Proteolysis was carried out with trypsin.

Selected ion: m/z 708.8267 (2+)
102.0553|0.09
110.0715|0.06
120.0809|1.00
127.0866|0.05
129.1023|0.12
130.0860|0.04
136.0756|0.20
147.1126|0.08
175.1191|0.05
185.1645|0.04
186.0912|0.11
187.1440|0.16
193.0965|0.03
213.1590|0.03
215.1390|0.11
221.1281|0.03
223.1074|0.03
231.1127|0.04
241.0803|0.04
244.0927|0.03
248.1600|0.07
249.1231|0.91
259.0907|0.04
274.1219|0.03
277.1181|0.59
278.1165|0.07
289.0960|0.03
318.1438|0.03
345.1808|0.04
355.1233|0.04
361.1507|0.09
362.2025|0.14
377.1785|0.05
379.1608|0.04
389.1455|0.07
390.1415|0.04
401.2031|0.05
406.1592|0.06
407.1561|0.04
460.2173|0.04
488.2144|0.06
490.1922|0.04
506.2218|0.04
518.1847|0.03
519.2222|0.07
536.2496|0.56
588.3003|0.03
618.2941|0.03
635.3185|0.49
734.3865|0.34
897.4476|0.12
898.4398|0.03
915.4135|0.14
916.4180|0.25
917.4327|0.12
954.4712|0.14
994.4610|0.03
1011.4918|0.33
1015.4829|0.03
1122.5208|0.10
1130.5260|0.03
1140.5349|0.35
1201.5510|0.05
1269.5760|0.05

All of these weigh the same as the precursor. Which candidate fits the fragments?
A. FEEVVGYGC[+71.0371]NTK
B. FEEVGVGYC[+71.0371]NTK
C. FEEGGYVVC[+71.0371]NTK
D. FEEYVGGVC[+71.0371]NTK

Candidate C. Matching the b and y ions to the spectrum gives 9 for A, 9 for B, 13 for C and 10 for D.

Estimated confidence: 90%
Fragment annotation: 120.0809 immonium F, 249.1231 a2, 277.1181 b2, 536.2496 y4, 635.3185 y5, 1140.5349 y10, 734.3865 y6, 1011.4918 y9, 136.0756 immonium Y, 362.2025 y3, 954.4712 y8, 897.4476 y7, 129.1023 y1-H2O, 1122.5208 y10-H2O, 102.0553 immonium E, 147.1126 y1, 248.1600 y2, 519.2222 y4-NH3, 406.1592 b3, 377.1785 int GGYV, 1269.5760 y11, 241.0803 int EE-H2O, 407.1561 int EGGY, 345.1808 y3-NH3, 130.0860 y1-NH3, 390.1415 int C[+71.0371]NT, 259.0907 int EE, 289.0960 int C[+71.0371]N, 274.1219 int VC[+71.0371], 244.0927 int EGG, 618.2941 y5-NH3, 994.4610 y9-NH3